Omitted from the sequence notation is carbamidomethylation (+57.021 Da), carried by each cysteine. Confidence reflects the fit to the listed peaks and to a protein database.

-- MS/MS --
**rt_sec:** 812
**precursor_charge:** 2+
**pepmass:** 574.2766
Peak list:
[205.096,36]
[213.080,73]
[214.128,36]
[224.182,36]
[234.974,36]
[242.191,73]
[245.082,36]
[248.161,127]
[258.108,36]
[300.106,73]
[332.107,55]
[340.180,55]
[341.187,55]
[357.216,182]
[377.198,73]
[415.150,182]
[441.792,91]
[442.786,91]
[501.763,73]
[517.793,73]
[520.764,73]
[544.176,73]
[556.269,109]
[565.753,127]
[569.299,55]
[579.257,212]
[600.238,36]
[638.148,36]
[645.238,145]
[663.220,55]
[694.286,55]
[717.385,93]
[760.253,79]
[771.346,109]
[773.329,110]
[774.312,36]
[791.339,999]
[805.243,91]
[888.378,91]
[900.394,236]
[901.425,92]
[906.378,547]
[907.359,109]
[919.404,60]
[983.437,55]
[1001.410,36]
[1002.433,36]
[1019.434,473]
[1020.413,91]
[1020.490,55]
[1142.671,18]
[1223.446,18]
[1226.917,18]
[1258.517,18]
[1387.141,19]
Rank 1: KLDPDSDETK
Confidence: secure, 99%
Alternative assignments: nothing close
PTMs: none; Formula: C47H78N12O21; Theoretical neutral mass: 1146.5404 Da; Precursor mass error: -1.6 ppm; Share of listed intensity explained: 61%; Backbone bonds with an ion: 7 of 9; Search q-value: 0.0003; Precursor neutral mass: 1146.539 Da; Residues whose order the peaks leave open: S6-D7, T9-K10
Annotated peaks: 248.16 (y_2); 377.20 (y_3); 579.26 (y_5); 694.29 (y_6); 791.34 (y_7); 906.38 (y_8); 1019.43 (y_9); 242.19 (b_2); 357.22 (b_3); 569.30 (b_5); 771.35 (b_7); 900.39 (b_8); 773.33 (y_7-H2O); 774.31 (y_7-NH3); 1002.43 (y_9-NH3); 340.18 (b_3-NH3); 983.44 (b_9-H2O); 332.11 (int SDE); 645.24 (int PDSDET)

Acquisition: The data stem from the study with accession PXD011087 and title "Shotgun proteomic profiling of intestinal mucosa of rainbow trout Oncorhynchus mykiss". organism=Oncorhynchus mykiss. Conditions of this sample: material: posterior intestinal mucosa; treatment: Yersinia ruckeri biotype 2 (A7959-11) bath exposure; time: 3 days post exposure; extract: FASP tryptic digest. Cleavage enzyme: trypsin. These spectra were measured on TripleTOF 5600.